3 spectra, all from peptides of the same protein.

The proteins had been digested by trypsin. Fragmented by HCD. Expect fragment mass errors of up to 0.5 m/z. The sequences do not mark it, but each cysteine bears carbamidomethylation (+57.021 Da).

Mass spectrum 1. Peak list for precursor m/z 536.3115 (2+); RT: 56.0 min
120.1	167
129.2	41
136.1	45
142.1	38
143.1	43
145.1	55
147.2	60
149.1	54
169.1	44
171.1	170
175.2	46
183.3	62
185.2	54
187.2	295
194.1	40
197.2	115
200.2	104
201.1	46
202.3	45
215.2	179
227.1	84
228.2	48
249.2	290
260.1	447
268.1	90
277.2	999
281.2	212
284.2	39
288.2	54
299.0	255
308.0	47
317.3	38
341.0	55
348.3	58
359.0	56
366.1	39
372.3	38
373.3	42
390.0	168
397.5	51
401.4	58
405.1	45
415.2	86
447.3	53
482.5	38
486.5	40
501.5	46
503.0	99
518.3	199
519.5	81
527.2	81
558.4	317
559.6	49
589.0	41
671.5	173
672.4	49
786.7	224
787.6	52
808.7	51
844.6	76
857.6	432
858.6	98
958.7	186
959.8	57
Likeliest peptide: ITADLGQVVR (almost certain)
Fragment ions:
857.6  y8
558.4  y5
187.2  a2
786.7  y7
958.7  y9
215.2  b2
671.5  y6
197.2  b2-H2O
858.6  y8+i
268.1  b3-H2O
401.4  b4
959.8  y9+i
787.6  y7+i
559.6  y5+i
672.4  y6+i
175.2  y1
501.5  y4

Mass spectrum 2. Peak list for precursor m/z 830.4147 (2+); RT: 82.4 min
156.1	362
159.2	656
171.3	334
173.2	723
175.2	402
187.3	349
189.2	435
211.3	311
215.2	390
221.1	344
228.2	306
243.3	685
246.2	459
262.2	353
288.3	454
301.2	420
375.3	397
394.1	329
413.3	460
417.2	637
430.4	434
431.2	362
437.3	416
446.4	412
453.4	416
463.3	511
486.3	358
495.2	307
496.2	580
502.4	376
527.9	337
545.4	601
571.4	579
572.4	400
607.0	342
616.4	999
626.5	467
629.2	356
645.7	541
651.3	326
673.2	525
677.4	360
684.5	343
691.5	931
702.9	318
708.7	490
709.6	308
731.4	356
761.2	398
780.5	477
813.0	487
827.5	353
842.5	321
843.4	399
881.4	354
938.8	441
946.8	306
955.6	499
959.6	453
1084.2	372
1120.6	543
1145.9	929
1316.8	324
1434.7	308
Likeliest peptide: EITGNWEVDGLAVEK (highly likely)
Fragment ions:
616.4  y6
1145.9  y10
243.3  b2
159.2  imm. W
959.6  y9
446.4  y4
375.3  y3
215.2  a2
731.4  y7
1316.8  y12

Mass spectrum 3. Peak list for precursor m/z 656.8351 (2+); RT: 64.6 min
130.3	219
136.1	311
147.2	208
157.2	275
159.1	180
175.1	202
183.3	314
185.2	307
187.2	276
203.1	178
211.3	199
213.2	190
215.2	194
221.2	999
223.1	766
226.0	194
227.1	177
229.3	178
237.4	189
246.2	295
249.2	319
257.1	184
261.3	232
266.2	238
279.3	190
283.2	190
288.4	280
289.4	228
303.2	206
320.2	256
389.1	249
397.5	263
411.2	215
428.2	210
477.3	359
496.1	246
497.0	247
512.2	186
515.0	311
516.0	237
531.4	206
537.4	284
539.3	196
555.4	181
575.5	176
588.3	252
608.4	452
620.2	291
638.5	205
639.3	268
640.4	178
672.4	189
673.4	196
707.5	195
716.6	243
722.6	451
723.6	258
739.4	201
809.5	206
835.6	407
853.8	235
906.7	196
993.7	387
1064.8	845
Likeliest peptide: TFASALNAYQAR (almost certain)
Fragment ions:
221.2  a2
1064.8  y10
608.4  y5
722.6  y6
835.6  y7
993.7  y9
249.2  b2
136.1  imm. Y
246.2  y2
537.4  y4
157.2  y1-H2O
723.6  y6+i
320.2  b3
175.1  y1
906.7  y8
229.3  y2-NH3

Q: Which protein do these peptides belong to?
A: Uncharacterized protein (DR_2310, Q9RS17).

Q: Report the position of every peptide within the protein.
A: EITGNWEVDGLAVEK (251-265), ITADLGQVVR (392-401), TFASALNAYQAR (678-689).

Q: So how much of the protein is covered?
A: Coverage by residue: 37 of 765 (5%).